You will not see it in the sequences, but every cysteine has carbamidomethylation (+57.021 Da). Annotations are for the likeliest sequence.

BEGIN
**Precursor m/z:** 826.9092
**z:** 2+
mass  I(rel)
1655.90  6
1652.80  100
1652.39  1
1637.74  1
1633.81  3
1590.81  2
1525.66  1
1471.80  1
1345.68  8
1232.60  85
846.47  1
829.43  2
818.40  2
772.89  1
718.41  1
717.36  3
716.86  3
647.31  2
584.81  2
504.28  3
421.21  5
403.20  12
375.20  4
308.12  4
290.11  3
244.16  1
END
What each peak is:
y2+	244.16
b3-H2O+	290.11
b3+	308.12
b4-H2O+	403.20
b4+	421.21
y4+	504.28
b6+	647.31
y11++	716.86
y11++ 13C	717.36
y5+	718.41
parent-NH3++	818.40
y6+	846.47
y9+	1232.60
y10+	1345.68
parent+	1652.80
Plausible peptides:
#1 GYSIPECQK[hydroxyisobutyryl]M[Oxidation]LPK, 90%
Mods: hydroxyisobutyrylation on K9 and oxidation on M10
Elemental formula: C72H117N17O23S2
Theoretical neutral mass: 1651.7950 Da
Mass error: +5.4 ppm
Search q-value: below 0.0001
Taxon: Mus musculus
Precursor neutral mass: 1651.804 Da
Residues whose order the peaks leave open: G1-Y2, P5-E6, M10-L11, P12-K13

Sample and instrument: Species of origin: Mus musculus. The sample: material: kidney. Proteolytic enzyme: trypsin. Recorded on timsTOF Pro. Fragment peaks have been charge-reduced to 1+ wherever their charge could be determined.